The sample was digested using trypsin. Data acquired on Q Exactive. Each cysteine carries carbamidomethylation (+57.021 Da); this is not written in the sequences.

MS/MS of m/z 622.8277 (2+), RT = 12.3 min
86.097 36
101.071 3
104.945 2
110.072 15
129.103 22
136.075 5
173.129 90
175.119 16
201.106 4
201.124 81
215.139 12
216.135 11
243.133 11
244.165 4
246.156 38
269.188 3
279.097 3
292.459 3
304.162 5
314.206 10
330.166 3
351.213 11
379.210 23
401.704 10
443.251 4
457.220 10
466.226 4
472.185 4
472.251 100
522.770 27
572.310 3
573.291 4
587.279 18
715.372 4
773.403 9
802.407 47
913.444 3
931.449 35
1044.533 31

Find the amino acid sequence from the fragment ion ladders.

At charge 2+, a precursor m/z of 622.8277 gives a neutral mass of 1243.641 Da.

y series, reading in from the C-terminus, initial value water plus a proton (19.018):
y1 175.119: +156.101 = R
y2 246.156: +71.037 = A
y4 472.251: +226.095 = perhaps E + P (order unknown)
y5 587.279: +115.028 = D
y6 715.372: +128.093 = K
y7 802.407: +87.035 = S
y8 931.449: +129.042 = E
y9 1044.533: +113.084 = L/I
Step from the last y ion to MH+: 200.12 = perhaps L/I + S, or T + V (order unknown)

b-ion ladder, read starting at the N-terminus, from a single proton (1.007):
b2 201.124: +200.117 = perhaps L/I + S, or T + V (order unknown)
b3 314.206: +113.082 = L/I
b4 443.251: +129.045 = E
b 773.403: +330.152 = unidentified residues

Result: <gap 200.117>LESKD<gap 226.095>AR, incomplete where a mass is shown. Read L as L or I.

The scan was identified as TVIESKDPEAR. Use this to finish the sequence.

200.117: TV, 200.116 by calculation
226.095: PE, 226.095 by calculation
Calculated mass 1243.641 Da; observed 1243.641 Da.

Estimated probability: 99%
Fragment annotation:
| m/z | ion |
|---|---|
| 175.119 | y1 |
| 246.156 | y2 |
| 472.251 | y4 |
| 587.279 | y5 |
| 715.372 | y6 |
| 802.407 | y7 |
| 401.704 | y7²⁺ |
| 931.449 | y8 |
| 466.226 | y8²⁺ |
| 1044.533 | y9 |
| 522.770 | y9²⁺ |
| 572.310 | y10²⁺ |
| 201.124 | b2 |
| 314.206 | b3 |
| 443.251 | b4 |
| 773.403 | b7 |
| 913.444 | y8-H2O |
| 457.220 | y8-H2O²⁺ |
| 173.129 | a2 |
| 215.139 | int. IE-CO |
| 216.135 | int. SK |
| 243.133 | int. IE |
| 330.166 | int. IES |
| 86.097 | Imm-L/I |